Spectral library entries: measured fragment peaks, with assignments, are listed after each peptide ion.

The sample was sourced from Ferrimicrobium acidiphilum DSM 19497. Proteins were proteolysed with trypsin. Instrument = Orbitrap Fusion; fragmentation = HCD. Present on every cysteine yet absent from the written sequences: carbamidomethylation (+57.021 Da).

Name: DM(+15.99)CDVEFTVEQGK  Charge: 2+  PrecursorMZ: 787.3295
```text
158.289 : 570
171.076 : 873
173.408 : 1517
178.591 : 600
182.045 : 4582
193.827 : 611
204.134 : 1766 <y2>
218.750 : 637
246.044 : 1374
263.070 : 3711 <b2>
280.098 : 987
332.194 : 1822 <y3>
375.135 : 1059 <int CDV>
423.102 : 1584 <b3>
426.202 : 938
443.229 : 1351 <y4-H2O>
443.867 : 770
461.236 : 3435 <y4>
520.119 : 950 <b4-H2O>
538.130 : 3913 <b4>
560.307 : 2142 <y5>
609.209 : 1103
637.195 : 2230 <b5>
661.355 : 4455 <y6>
755.336 : 1783 <prec-CH4SO(2+)>
755.827 : 1263
766.241 : 942 <b6>
767.662 : 793
808.422 : 5722 <y7>
937.465 : 9999 <y8>
1036.536 : 3720 <y9>
1037.523 : 1438
1151.563 : 4892 <y10>
1311.595 : 7109 <y11>
```
Conf.: secure

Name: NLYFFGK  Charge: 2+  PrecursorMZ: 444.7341
```text
120.081 : 1443 <Imm-F>
121.251 : 109
127.596 : 118
129.102 : 1836 <y1-H2O>
130.086 : 623 <y1-NH3>
134.250 : 109
136.076 : 2453 <Imm-Y>
138.091 : 271
141.102 : 705
146.060 : 221
147.113 : 1260 <y1>
149.045 : 241
155.118 : 1467
166.087 : 163
183.113 : 2491
184.701 : 131
186.124 : 948 <y2-H2O>
187.108 : 173 <y2-NH3>
200.139 : 9999 <a2>
204.134 : 4914 <y2>
211.108 : 360 <b2-NH3>
228.134 : 1179 <b2>
249.160 : 403 <int LY-CO>
267.149 : 511 <int FF-CO>
277.155 : 272 <int LY>
282.261 : 150
283.144 : 1804 <int YF-CO>
287.139 : 1509
295.144 : 323 <int FF>
311.139 : 2258 <int YF>
315.135 : 787
329.150 : 908
331.170 : 275 <y5(2+)>
332.161 : 214
333.193 : 211 <y3-H2O>
341.019 : 860
346.177 : 247
351.203 : 6547 <y3>
352.163 : 300 <int FFG>
357.145 : 1139
359.028 : 2018
361.189 : 321
374.170 : 179 <b3-NH3>
375.550 : 167
391.197 : 503 <b3>
392.708 : 316
427.708 : 2593
435.206 : 214
458.209 : 234 <int YFF>
462.200 : 218
463.233 : 472
498.188 : 245
498.271 : 4968 <y4>
504.213 : 369
515.234 : 223
661.334 : 5844 <y5>
671.319 : 208
692.411 : 197
708.301 : 232
774.418 : 563 <y6>
784.401 : 914
```
Conf.: secure

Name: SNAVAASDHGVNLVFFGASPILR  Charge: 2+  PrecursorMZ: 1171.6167
```text
173.404 : 2776
175.120 : 1968 <y1>
202.083 : 1964 <b2>
273.121 : 4740 <b3>
344.196 : 1128 <a4>
372.191 : 2850 <b4>
426.199 : 1130 <b5-NH3>
443.229 : 1598 <b5>
498.343 : 2326 <y4>
514.267 : 1009 <b6>
585.376 : 1865 <y5>
656.413 : 1162 <y6>
713.438 : 4753 <y7>
716.332 : 769 <b8>
813.968 : 3355 <y15(2+)>
814.469 : 3955 <y15(2+) M+1>
825.394 : 1861 <a9>
853.386 : 3796 <b9>
860.508 : 4909 <y8>
871.980 : 1104
910.410 : 3064 <b10>
915.008 : 1724 <y17(2+)>
915.501 : 2766
950.514 : 3478 <y18(2+)>
977.540 : 886
981.485 : 1102 <a11>
986.038 : 3566 <y19(2+)>
986.539 : 6408 <y19(2+) M+1>
1007.578 : 9032 <y9>
1009.488 : 3024 <b11>
1035.566 : 1934 <y20(2+)>
1036.075 : 2711 <y20(2+) M+1>
1071.097 : 1294 <y21(2+)>
1071.589 : 2847 <y21(2+) M+1>
1106.648 : 6083 <y10>
1111.589 : 1625
1123.525 : 2497 <b12>
1134.088 : 974
1154.117 : 1179
1162.630 : 3715 <prec-H2O(2+)>
1163.124 : 9246 <prec-NH3(2+)>
1219.724 : 2899 <y11>
1236.609 : 3009 <b13>
1333.779 : 7417 <y12>
1335.698 : 5149 <b14>
1336.685 : 3068
1337.671 : 939
1432.837 : 2436 <y13>
1482.738 : 2120 <b15>
1489.868 : 9999 <y14>
1491.257 : 802
1626.931 : 5042 <y15>
1627.933 : 5509 <y15 M+1>
1629.824 : 1611 <b16>
1630.819 : 2417 <b16 M+1>
1741.960 : 2870 <y16>
1743.918 : 876
1757.922 : 769
1758.876 : 1035
1828.989 : 5129 <y17>
1845.875 : 912
1900.017 : 2667 <y18>
1901.032 : 3634 <y18 M+1>
1971.073 : 2771 <y19>
```
Conf.: secure

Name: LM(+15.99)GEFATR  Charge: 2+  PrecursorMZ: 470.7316
```text
110.071 : 148
120.081 : 229 <Imm-F>
158.091 : 105 <y1-NH3>
169.133 : 727
173.385 : 276
173.404 : 164
175.119 : 488 <y1>
180.102 : 5078
197.128 : 1059 <b2-CH4SO>
205.065 : 180 <int M(+15.99)G>
244.100 : 346
247.640 : 129 <y4(2+)>
254.149 : 133 <b3-CH4SO>
259.141 : 344 <y2-NH3>
261.127 : 707 <b2>
269.597 : 101
276.166 : 269 <y2>
318.146 : 166 <b3>
320.164 : 102
330.177 : 151 <y3-NH3>
334.103 : 163
347.204 : 923 <y3>
382.191 : 1286 <y7-CH4SO(2+)>
396.183 : 180
403.699 : 105
405.177 : 175 <int GEFA>
405.677 : 180 <y7-NH3(2+)>
414.190 : 329 <y7(2+)>
438.732 : 1633 <prec-CH4SO(2+)>
440.819 : 101
494.272 : 1964 <y4>
496.263 : 247
580.251 : 101
605.314 : 180
623.313 : 715 <y5>
662.326 : 165 <y6-H2O>
663.309 : 188 <y6-NH3>
680.336 : 9999 <y6>
690.316 : 336
691.329 : 122
736.347 : 195
763.372 : 1737 <y7-CH4SO>
791.371 : 287
827.371 : 1911 <y7>
```
Conf.: secure